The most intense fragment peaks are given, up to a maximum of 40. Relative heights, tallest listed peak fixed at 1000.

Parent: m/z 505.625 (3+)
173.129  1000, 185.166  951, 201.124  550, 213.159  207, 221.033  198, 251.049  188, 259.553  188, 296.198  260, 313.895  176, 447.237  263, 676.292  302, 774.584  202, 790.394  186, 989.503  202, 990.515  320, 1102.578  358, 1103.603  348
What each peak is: {"447.24": "y3 +HYK", "676.29": "y5 +ND", "989.50": "y8 +SLL", "1102.58": "y9 +L", "213.16": "b2 +VI", "185.17": "a2"}
Proposed peptides:
1. VISILSLLNDHYK [90%]
Calculated monoisotopic mass: 1513.8504 Da | Intensity explained: 39% | Bond coverage: 5 of 12 | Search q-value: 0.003 | Observed mass: 1513.853 Da | Order not shown by the fragments: V1-I2, S3-I4, S6-L8, N9-D10, H11-K13

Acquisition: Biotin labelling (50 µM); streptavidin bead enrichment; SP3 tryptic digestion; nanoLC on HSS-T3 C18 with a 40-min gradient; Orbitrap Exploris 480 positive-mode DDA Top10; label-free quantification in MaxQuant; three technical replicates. Protease for the digest: trypsin. Frag. method: HCD.